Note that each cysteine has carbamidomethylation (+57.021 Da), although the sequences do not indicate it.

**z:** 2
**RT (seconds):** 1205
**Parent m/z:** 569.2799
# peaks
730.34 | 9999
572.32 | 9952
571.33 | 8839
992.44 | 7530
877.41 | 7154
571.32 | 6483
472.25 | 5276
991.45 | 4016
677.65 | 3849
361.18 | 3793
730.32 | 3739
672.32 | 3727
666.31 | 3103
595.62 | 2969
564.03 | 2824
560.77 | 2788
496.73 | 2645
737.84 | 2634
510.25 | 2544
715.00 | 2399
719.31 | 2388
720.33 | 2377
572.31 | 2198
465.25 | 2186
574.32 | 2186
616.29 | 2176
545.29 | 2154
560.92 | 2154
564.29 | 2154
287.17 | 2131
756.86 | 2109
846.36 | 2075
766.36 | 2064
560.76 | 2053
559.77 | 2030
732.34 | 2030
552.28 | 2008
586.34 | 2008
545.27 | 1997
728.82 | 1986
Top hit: RISDEEFNK
Certainty: confident, 98%
Mods: none | Precursor error: -0.8 ppm | Matched intensity: 23% | Bond coverage: 4 of 8 | Species: Candidatus Lokiarchaeum
Ion assignments: 730.34 b6, 877.41 b7, 472.25 b4, 991.45 b8, 666.31 y5, 560.76 prec-NH3^2+

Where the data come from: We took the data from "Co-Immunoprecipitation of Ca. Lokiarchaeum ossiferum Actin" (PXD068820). The sample originates from Candidatus Lokiarchaeum ossiferum. Digestion of the proteins employed trypsin. Spectra were acquired on timsTOF HT.